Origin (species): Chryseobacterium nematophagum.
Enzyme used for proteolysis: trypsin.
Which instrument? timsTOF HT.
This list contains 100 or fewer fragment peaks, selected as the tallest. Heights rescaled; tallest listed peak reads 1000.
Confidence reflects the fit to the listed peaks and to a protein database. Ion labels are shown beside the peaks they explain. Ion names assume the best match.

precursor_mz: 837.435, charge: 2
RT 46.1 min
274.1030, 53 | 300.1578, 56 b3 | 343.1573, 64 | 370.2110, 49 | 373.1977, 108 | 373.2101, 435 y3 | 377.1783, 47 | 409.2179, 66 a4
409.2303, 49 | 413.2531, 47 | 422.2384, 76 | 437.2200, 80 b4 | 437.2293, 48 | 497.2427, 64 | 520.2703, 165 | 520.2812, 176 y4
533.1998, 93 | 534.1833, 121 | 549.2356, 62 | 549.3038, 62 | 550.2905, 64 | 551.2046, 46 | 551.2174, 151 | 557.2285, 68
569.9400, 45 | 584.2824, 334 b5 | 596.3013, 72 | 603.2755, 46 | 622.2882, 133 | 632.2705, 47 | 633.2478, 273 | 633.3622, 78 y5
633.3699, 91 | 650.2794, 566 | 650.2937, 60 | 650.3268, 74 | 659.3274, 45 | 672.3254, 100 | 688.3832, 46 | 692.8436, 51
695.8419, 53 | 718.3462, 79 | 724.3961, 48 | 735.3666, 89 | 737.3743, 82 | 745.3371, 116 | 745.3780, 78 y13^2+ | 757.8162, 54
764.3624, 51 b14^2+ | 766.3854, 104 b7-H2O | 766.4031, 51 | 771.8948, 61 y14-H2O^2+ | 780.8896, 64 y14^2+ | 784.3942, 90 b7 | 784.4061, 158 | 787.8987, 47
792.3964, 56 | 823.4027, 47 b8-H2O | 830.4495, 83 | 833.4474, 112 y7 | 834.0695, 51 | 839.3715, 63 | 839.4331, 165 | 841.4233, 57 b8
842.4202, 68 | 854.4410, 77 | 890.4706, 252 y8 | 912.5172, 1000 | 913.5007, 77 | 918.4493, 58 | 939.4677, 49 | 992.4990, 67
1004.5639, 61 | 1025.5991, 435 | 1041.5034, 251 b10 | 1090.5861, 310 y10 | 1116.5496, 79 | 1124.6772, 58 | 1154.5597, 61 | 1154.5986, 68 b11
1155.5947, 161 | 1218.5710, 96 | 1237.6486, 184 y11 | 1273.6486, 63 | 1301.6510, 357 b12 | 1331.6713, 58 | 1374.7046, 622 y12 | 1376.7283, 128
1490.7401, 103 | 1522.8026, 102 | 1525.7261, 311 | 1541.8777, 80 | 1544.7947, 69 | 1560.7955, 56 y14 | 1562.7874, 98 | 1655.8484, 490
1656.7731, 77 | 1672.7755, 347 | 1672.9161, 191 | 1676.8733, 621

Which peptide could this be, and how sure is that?
IADHFSIGAELFPEK (99%)
Apparently also in the isolation window: TGDYNVLPAAQEVLGK (2+), giving b3 274.1030, b6 650.2794, y9 912.5172, y10 1025.5991, y11 1124.6772